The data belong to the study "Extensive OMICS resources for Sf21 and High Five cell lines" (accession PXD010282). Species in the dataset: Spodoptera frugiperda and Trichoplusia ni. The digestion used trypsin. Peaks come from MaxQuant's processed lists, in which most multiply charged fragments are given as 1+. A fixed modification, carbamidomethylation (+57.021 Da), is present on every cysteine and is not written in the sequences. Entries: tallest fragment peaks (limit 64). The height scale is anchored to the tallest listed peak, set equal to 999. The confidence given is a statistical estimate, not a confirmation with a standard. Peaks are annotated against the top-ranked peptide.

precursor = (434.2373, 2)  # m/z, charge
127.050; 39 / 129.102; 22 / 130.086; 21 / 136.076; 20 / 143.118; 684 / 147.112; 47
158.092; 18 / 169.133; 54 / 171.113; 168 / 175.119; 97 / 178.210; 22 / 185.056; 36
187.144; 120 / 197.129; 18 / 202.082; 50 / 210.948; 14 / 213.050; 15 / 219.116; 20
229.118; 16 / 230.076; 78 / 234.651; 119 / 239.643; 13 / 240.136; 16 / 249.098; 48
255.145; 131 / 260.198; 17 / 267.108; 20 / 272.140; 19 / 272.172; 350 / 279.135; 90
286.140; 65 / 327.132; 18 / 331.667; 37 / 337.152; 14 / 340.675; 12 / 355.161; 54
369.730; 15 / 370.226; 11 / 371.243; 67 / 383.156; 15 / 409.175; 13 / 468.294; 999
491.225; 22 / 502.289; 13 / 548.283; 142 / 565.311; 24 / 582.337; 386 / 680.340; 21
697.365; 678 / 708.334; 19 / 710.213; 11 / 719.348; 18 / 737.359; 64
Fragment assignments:
  175.119 y1+ +R
  272.172 y2+ +P
  371.243 y3+ +V
  468.294 y4+ +P
  234.651 y4++
  582.337 y5+ +N
  697.365 y6+ +D
  171.113 b2+ +GL
  286.140 b3+ +D
  158.092 y1-NH3+
  255.145 y2-NH3+
  565.311 y5-NH3+
  680.340 y6-NH3+
  340.675 y6-NH3++
  383.156 b4-NH3+
  143.118 a2+
  169.133 internal PV-CO
  197.129 internal PV
  202.082 internal DN-CO
  229.118 internal LD
  230.076 internal DN
  327.132 internal DNP
Plausible peptides: {"GLDNPVPR": 0.65, "GIDNPVPR": 0.35}
The sequence fits with Ile and with Leu.